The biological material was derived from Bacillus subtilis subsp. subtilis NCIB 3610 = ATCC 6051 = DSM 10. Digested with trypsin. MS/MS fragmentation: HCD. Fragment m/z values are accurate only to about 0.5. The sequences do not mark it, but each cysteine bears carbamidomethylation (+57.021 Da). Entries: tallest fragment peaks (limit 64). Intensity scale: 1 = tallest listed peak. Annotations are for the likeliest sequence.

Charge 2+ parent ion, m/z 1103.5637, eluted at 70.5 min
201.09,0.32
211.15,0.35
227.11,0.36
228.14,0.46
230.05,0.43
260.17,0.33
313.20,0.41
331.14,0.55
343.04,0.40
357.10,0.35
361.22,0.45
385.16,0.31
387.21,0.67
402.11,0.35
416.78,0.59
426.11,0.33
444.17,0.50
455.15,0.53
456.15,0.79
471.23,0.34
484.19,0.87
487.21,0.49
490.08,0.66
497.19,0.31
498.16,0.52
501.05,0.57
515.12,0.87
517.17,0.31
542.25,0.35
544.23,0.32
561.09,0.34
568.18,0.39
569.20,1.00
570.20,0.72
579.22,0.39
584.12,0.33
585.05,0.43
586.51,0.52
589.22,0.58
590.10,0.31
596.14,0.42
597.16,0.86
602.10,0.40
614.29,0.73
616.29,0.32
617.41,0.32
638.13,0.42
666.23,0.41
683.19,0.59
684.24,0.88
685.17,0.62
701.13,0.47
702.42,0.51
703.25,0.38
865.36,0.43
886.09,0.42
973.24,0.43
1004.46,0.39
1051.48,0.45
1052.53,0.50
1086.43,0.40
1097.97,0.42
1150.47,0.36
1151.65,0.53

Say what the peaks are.
260.17 -> y2+ +LK | 361.22 -> y3+ +T | 490.08 -> y4+ +E | 589.22 -> y5+ +V | 702.42 -> y6+ +I | 865.36 -> y7+ +Y | 1051.48 -> y9+ +AD | 1150.47 -> y10+ +V | 387.21 -> b4+ | 501.05 -> b5+ +N | 614.29 -> b6+ +L | 701.13 -> b7+ +S | 596.14 -> b6-H2O+ | 683.19 -> b7-H2O+

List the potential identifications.
1. VATDNLSPEEVADYIVETLK 99%

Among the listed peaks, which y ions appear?
y2, y3, y4, y5, y6, y7, y9 and y10.

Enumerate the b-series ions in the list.
b4, b5, b6 and b7.